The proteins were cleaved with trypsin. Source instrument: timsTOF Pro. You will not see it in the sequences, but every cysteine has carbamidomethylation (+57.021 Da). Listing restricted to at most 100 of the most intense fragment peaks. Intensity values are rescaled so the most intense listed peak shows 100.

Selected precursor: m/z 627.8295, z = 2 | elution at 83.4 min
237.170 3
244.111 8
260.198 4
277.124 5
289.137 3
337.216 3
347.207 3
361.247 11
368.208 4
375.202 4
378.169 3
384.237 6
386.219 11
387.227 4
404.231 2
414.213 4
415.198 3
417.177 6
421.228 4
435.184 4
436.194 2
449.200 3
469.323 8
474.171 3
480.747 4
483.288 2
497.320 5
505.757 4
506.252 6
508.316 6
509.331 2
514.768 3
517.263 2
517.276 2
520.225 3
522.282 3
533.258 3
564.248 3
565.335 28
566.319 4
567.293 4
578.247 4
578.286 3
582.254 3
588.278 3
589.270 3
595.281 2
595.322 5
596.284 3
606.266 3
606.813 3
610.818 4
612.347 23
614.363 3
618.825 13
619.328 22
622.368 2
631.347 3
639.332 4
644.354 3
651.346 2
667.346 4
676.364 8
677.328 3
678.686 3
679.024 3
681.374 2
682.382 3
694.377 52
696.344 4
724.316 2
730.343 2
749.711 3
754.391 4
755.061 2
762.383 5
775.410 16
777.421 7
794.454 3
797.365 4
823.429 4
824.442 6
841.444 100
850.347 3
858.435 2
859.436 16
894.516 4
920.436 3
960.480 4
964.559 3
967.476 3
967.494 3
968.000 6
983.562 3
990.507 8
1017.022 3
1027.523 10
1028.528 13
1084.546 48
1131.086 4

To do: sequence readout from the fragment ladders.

With a charge of 2+, the precursor at m/z 627.8295 amounts to 1253.644 Da as a neutral molecule.

y ladder from the C-terminus, baseline water + proton = 19.018:
y2 260.198: +241.180 = possibly K + L/I
y3 361.247: +101.049 = T
y4 508.316: +147.069 = F
y5 565.335: +57.019 = G
y6 694.377: +129.042 = E
y7 841.444: +147.067 = F
y8 1027.523: +186.079 = W
y9 1084.546: +57.023 = G
Difference between MH+ and the last y ion: 170.11 = possibly A + V, or G + L/I

Putting the steps together: <gap 170.11>GWFEGFT<gap 241.180>. This is not a full sequence.

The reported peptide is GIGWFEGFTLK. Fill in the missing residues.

The gap of 170.11 is GI, calculated 170.106.
The gap of 241.180 is LK, calculated 241.179.
Its calculated mass is 1253.644 Da, and the precursor gives 1253.644.

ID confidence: 0.99
Peak identities: 244.111 GW internal, 260.198 y2, 361.247 y3, 386.219 a4, 414.213 b4, 421.228 y7²⁺, 435.184 EGFT internal, 505.757 y8-NH3²⁺, 508.316 y4, 565.335 y5, 618.825 p-H2O²⁺, 676.364 y6-H2O, 694.377 y6, 823.429 y7-H2O, 841.444 y7, 1027.523 y8, 1084.546 y9